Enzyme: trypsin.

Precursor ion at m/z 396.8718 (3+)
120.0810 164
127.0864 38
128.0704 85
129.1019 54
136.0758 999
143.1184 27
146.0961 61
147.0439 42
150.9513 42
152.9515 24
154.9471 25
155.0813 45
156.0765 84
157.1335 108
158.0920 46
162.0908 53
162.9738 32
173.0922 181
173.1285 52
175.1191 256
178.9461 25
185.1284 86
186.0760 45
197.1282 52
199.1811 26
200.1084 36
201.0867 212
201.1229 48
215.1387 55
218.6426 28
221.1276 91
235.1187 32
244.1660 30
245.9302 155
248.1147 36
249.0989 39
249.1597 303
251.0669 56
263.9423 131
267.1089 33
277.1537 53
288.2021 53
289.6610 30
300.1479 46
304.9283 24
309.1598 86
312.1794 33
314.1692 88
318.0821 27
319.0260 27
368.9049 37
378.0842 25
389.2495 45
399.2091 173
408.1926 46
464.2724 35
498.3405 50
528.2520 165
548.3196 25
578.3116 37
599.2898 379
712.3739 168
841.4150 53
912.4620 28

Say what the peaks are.
y(1) +R at 175.1191 | y(2) +H at 312.1794 | y(3) +S at 399.2091 | y(3)²⁺ at 200.1084 | y(4) +E at 528.2520 | y(5) +A at 599.2898 | y(5)²⁺ at 300.1479 | y(6) +I at 712.3739 | y(7) +E at 841.4150 | b(2) +YL at 277.1537 | y(1)-NH3 at 158.0920 | a(2) at 249.1597 | int LA-CO at 157.1335 | int AE-CO at 173.0922 | int LA at 185.1284 | int AE at 201.0867 | int LAE at 314.1692 | imm. Y at 136.0758

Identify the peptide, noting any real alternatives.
{"YLAEIAESHR": "secure"}

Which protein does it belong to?
Fused isobutyryl-CoA mutase (icmF, A0A918UQH5, Echinicola pacifica), residues 424 to 433.

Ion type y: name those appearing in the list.
y1, y2, y3, y4, y5, y6 and y7.

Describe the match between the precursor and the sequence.
m/z calculated: 396.8718. Resulting error: +0.1 ppm.